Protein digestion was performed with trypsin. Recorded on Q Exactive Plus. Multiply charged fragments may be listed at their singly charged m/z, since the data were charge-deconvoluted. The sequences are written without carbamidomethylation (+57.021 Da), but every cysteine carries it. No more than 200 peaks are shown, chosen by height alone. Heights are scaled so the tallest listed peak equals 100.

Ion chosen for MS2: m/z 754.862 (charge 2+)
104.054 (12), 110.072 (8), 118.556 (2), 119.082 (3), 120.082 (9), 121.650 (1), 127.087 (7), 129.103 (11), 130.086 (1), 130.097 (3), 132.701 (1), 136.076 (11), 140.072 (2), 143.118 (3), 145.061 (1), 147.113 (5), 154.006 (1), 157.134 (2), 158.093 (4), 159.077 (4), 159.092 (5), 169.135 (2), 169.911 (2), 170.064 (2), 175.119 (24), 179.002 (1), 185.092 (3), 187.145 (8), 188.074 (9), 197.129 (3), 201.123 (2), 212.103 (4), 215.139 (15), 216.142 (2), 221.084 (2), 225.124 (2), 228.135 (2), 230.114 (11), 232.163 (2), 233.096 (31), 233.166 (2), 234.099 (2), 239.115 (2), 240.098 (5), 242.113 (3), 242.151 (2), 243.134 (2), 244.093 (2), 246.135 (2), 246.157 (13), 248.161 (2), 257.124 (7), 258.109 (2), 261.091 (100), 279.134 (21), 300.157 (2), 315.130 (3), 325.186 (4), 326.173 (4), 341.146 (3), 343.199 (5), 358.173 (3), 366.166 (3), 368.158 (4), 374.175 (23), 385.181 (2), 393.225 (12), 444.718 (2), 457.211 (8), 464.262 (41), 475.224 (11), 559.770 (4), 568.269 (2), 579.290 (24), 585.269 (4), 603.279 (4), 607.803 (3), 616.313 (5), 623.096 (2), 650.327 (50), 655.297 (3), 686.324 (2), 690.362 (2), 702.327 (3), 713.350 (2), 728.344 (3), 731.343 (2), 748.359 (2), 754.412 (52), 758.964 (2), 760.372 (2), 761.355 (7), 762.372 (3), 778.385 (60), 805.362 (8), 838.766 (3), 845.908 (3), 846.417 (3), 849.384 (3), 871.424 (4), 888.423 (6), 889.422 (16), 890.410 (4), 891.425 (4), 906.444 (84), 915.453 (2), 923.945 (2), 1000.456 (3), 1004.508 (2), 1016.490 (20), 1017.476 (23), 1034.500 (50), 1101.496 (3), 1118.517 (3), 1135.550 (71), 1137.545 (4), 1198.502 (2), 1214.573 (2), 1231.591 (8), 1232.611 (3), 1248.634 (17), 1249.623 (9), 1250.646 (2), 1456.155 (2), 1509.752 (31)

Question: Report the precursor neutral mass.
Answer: The value is 1507.709 Da, the product of (m/z − 1.00728) and 2.

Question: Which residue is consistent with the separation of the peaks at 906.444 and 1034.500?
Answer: Observed 128.056, residue mass 128.059, matched to glutamine (Q).

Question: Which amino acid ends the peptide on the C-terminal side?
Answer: R, that is, arginine.

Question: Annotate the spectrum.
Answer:
104.05 → imm(M)
120.08 → imm(F)
158.09 → y1-NH3
175.12 → y1
187.15 → internal LT-CO
197.13 → internal LT-H2O
212.10 → internal TQ-H2O
215.14 → internal LT
216.14 → internal LT isotope
225.12 → internal EL-H2O
230.11 → internal TQ
233.10 → a2
234.10 → a2 isotope
243.13 → internal EL
246.16 → y2
257.12 → internal QQ
258.11 → internal ADA
261.09 → b2
315.13 → internal QAD
325.19 → internal LTQ-H2O
343.20 → internal LTQ
358.17 → internal TQQ
374.18 → b3
385.18 → internal QQQ
393.23 → y3
444.72 → y8-H2O++
457.21 → b4-H2O
464.26 → y4
475.22 → b4
559.77 → y10-NH3++
579.29 → y5
585.27 → b5-H2O
603.28 → b5
616.31 → y11-NH3++
650.33 → y6
731.34 → b6
760.37 → y7-H2O
761.36 → y7-NH3
778.39 → y7
889.42 → y8-NH3
906.44 → y8
1016.49 → y9-H2O
1017.48 → y9-NH3
1034.50 → y9
1118.52 → y10-NH3
1135.55 → y10
1248.63 → y11

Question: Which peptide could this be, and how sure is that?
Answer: MELTQQQADAFAR (99%)

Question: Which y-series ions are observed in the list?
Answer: y1, y2, y3, y4, y5, y6, y7, y8, y9, y10 and y11.

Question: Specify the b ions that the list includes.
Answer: b2, b3, b4, b5 and b6.

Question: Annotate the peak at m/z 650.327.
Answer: m/z 650.327 is labelled y6, which refers to the last 6 residues (ADAFAR), charge 1+.